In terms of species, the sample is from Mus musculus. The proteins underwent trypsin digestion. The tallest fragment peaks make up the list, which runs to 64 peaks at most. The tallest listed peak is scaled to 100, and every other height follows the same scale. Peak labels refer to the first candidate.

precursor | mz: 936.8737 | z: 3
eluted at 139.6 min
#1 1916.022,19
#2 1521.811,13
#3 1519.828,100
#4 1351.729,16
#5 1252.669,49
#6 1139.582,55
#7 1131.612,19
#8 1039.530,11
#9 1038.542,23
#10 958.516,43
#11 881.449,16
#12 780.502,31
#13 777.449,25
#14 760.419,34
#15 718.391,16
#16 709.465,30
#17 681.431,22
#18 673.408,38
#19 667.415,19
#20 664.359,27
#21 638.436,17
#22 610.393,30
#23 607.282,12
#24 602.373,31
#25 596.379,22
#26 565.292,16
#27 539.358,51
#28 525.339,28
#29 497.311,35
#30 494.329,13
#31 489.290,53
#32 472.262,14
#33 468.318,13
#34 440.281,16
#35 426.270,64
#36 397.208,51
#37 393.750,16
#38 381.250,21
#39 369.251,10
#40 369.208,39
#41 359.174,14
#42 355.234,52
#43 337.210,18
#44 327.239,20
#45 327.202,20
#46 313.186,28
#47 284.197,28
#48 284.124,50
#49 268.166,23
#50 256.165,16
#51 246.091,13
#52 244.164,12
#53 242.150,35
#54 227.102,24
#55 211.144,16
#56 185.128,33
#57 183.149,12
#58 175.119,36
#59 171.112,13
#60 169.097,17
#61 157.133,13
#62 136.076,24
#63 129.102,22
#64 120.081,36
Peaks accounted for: y1 +R (175.119), y4 +GTR (489.290), y5 +L (602.373), y6 +A (673.408), y6^2 (337.210), y7^2 +L (393.750), y9 +TC[Trioxidation] (1038.542), y10 +T (1139.582), y11 +I (1252.669), y12 +V (1351.729), y14 +PA (1519.828), y14^2 (760.419), y18 (1916.022), y18^2 (958.516), b2 +IA (185.128), b3 +V (284.197), b4 +A (355.234), b5 +L (468.318), b6 +A (539.358), b8 +VA (709.465), b9 +A (780.502), y4-17 (472.262), a2 (157.133), a4 (327.239), internal-PA (169.097), internal-AV (171.112), internal-IP-28 (183.149), internal-IP (211.144), internal-PE (227.102), internal-AVA (242.150), internal-ALA (256.165), internal-GLP (268.166), internal-PEG (284.124), internal-AVAA (313.186), internal-LPAV (381.250), internal-IPEG (397.208)
Likeliest peptide: IAVALAVAAIPEGLPAVITTC[Trioxidation]LALGTRR (fairly high)
Calculated monoisotopic mass: 2807.5943 Da; Precursor mass error: +1.8 ppm; Backbone bonds with an ion: 18 of 27; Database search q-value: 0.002